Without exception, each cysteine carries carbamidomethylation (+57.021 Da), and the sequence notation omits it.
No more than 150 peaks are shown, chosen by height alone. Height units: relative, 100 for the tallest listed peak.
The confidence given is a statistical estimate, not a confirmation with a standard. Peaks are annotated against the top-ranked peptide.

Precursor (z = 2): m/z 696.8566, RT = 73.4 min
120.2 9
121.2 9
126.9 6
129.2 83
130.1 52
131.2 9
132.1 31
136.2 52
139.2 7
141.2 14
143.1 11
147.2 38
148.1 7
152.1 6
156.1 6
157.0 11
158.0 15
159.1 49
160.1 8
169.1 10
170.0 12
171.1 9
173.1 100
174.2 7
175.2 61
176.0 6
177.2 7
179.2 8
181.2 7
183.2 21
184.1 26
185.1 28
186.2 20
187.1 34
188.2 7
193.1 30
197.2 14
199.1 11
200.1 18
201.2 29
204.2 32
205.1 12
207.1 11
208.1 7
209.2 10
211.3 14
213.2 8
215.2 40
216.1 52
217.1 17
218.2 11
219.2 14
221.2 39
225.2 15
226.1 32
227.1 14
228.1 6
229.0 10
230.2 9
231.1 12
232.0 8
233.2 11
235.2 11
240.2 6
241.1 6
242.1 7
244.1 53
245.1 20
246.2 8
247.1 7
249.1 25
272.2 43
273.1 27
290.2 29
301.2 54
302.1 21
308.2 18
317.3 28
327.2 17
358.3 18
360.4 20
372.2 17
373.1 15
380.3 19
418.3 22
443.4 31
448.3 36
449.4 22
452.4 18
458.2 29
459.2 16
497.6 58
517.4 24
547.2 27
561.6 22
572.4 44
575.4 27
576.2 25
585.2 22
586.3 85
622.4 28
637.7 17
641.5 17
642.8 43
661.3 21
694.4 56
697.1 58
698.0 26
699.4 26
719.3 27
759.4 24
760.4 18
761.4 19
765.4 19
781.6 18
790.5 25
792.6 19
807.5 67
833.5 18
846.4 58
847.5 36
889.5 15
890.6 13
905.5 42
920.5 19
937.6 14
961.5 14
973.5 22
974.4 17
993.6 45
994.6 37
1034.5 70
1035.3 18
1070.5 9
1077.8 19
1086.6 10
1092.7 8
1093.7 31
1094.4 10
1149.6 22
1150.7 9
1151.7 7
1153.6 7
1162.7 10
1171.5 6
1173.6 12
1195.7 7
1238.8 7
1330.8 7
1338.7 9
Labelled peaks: y1 +K 147.2, y2 +G 204.2, y3 +L 317.3, y4 +T 418.3, y6 +GF 622.4, y7 +H 759.4, y7++ 380.3, y8 +S 846.4, y9 +F 993.6, y9++ 497.6, y10 +V 1092.7, y11 +G 1149.6, y11++ 575.4, b2 +GW 244.1, b3 +G 301.2, y1-H2O 129.2, b2-H2O 226.1, b11-H2O 1171.5, a2 216.1, a4 372.2, imm. F 120.2, imm. W 159.1, y8 iso1 847.5, y11 iso1 1150.7
Possible sequences:
* GWGVFSHGFTLGK 99%
Modified residues: none
Formula: C67H93N17O16
Calculated mass: 1391.6986 Da
Precursor mass error: +0.0 ppm
Bond coverage: 10 of 12
Source protein: Hydrolase of the alpha/beta superfamily protein (MSMEG_6597, A0R6M1)
Position in protein: 28-40
Taxon: Mycolicibacterium smegmatis
Measured neutral mass: 1391.699 Da

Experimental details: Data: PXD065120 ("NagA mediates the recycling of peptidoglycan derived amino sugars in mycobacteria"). The specimen is from Mycolicibacterium smegmatis. Recorded for this sample: material: whole cells; medium: Middlebrook 7H9; time: mid-exponential phase (OD600 0.8); genotype: wild type. Cleaved with trypsin. Which instrument? Orbitrap Fusion. Expect fragment mass errors of up to 0.5 m/z.